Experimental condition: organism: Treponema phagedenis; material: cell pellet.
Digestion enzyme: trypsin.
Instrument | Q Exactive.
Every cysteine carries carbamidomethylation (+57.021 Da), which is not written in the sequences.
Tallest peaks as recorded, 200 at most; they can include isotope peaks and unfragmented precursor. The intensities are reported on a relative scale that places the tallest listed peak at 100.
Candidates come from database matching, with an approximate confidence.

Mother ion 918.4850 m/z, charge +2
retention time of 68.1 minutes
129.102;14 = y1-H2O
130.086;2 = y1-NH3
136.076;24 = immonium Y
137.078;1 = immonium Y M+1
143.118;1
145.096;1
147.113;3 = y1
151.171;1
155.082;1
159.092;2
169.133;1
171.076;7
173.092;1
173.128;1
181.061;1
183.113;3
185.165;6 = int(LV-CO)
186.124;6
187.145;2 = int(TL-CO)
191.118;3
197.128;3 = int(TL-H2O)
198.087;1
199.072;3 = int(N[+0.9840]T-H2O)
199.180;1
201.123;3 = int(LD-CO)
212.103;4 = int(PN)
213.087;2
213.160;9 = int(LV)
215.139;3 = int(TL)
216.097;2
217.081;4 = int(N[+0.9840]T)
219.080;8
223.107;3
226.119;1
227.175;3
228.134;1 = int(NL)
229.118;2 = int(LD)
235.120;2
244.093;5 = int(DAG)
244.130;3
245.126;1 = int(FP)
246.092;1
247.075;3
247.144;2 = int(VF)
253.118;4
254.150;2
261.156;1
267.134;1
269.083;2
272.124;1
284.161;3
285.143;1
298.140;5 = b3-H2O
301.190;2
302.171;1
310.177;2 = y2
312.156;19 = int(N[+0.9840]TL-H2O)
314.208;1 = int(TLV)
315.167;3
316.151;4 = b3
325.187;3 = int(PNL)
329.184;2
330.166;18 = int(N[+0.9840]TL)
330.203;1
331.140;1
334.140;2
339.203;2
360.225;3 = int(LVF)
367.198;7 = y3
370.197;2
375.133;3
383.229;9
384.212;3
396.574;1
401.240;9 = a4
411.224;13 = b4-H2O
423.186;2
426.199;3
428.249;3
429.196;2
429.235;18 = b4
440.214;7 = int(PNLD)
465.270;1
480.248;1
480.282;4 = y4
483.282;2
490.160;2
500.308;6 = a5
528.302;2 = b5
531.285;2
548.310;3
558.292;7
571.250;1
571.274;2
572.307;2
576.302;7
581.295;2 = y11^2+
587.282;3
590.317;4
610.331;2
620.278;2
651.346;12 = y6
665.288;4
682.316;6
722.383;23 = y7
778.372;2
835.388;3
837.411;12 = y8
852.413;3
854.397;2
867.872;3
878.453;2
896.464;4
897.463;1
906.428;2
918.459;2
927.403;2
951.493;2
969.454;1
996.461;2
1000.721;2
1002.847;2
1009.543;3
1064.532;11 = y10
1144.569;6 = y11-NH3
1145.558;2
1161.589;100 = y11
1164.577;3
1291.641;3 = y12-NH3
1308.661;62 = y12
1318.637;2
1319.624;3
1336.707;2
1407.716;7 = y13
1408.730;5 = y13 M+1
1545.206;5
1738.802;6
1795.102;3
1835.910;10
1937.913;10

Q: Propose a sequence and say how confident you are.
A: VN[+0.9840]TLVFPNLDAGNIGYK - confident, 98%

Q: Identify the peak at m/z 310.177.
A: The m/z 310.177 peak is y2, meaning the last 2 residues (YK), charge 1+.

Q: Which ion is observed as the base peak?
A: The signal at m/z 1161.589 is annotated y11: the last 11 residues (PNLDAGNIGYK), charge 1+.